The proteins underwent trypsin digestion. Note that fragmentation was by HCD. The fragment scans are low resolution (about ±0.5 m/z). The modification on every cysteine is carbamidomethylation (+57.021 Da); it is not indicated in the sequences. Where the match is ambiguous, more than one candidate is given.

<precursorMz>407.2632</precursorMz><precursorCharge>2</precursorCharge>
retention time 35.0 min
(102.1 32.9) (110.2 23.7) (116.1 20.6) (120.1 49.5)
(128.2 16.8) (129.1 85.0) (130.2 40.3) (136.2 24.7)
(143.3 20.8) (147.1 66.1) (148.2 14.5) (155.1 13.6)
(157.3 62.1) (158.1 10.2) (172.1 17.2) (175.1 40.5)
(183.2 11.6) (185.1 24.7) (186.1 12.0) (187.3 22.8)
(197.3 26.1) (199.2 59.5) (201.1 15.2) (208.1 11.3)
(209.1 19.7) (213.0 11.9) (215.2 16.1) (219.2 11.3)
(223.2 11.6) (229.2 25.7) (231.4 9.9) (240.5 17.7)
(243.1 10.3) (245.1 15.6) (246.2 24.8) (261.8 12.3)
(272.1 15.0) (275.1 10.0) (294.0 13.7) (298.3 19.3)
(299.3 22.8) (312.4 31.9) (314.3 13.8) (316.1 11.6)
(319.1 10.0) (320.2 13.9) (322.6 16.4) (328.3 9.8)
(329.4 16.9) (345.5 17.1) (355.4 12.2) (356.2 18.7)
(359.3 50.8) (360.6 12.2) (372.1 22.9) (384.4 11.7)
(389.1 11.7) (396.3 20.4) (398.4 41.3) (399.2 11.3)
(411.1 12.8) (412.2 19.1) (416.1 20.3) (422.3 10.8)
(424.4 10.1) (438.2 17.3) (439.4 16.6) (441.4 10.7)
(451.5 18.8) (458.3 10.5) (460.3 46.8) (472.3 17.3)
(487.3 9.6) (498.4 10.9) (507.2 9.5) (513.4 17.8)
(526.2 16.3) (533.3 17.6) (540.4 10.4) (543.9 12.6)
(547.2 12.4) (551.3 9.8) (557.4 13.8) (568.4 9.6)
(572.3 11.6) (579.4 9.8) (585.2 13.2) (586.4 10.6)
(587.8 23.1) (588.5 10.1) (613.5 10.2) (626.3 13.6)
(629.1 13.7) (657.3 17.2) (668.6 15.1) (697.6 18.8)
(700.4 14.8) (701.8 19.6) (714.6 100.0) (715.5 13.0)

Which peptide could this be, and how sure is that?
{"VGNAILVK": "high, 99%"}

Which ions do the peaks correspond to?
129.1 is a2, 147.1 is y1, 157.3 is b2, 229.2 is y2-NH3, 243.1 is a3, 246.2 is y2, 359.3 is y3, 398.4 is p-H2O++, 438.2 is b5-NH3, 568.4 is b6, 714.6 is y7, 715.5 is y7 isotope

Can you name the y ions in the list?
y1, y2, y3 and y7.

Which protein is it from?
Enolase (eno, Q9RR60), residues 328 to 335.

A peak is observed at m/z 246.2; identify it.
The ion at m/z 246.2 is y2, corresponding to the last 2 residues (VK), charge 1+.

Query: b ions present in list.
b2 and b6.